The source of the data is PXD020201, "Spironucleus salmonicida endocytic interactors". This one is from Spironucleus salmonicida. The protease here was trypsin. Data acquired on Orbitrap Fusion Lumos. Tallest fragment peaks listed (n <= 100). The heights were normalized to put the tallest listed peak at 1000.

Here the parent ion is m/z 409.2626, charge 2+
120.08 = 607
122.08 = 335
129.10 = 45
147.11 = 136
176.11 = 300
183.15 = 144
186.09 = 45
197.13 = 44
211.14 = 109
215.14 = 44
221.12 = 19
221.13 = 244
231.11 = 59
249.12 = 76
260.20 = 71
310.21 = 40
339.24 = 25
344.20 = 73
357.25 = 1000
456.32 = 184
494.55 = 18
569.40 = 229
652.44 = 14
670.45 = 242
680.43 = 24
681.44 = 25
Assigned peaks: 120.08 (imm. F), 129.10 (y1-H2O), 147.11 (y1), 183.15 (int. PI-CO), 197.13 (int. VP), 211.14 (int. PI), 215.14 (int. TL), 221.13 (a2), 231.11 (b2-H2O), 249.12 (b2), 260.20 (y2), 310.21 (int. LVP), 339.24 (y3-H2O), 344.20 (b3-H2O), 357.25 (y3), 456.32 (y4), 569.40 (y5), 652.44 (y6-H2O), 670.45 (y6)
Rank 1: FTLVPIK (secure)
Modifications: none | Chemical formula: C41H68N8O9 | Explained intensity: 82% | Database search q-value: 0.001 | Protein match: 40S ribosomal protein S4 (SS50377_14455, V6LN06) | Observed mass: 816.511 Da | Order not shown by the fragments: none